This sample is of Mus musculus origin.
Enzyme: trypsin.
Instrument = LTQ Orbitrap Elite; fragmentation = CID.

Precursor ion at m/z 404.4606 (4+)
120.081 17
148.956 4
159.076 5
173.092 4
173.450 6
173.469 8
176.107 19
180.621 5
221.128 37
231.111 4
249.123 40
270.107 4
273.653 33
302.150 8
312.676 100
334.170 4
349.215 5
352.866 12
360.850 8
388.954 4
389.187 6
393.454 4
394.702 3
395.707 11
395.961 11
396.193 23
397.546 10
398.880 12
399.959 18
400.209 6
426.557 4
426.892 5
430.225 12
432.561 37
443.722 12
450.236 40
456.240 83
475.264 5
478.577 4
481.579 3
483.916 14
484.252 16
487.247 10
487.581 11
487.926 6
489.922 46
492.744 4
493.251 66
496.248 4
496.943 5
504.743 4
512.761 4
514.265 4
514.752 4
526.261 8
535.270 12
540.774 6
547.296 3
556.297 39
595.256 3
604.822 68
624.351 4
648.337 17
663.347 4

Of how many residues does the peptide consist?
15 residues long.

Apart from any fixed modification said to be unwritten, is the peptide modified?
None.

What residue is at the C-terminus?
Lysine, written K.

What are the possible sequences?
{"FTASPPKPQDADRGK": "99%"}

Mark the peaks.
180.621 y3(2+)
475.264 y4
273.653 y5(2+)
443.722 y8(2+)
556.297 y10(2+)
604.822 y11(2+)
648.337 y12(2+)
432.561 y12(3+)
456.240 y13(3+)
489.922 y14(3+)
249.123 b2
535.270 b10(2+)
547.296 y10-H2O(2+)
231.111 b2-H2O
302.150 b3-H2O
526.261 b10-H2O(2+)
221.128 a2
399.959 parent-H2O(4+)
159.076 int AS
173.092 int TA
663.347 int PPKPQD
120.081 imm(F)
400.209 parent-H2O(4+) isotope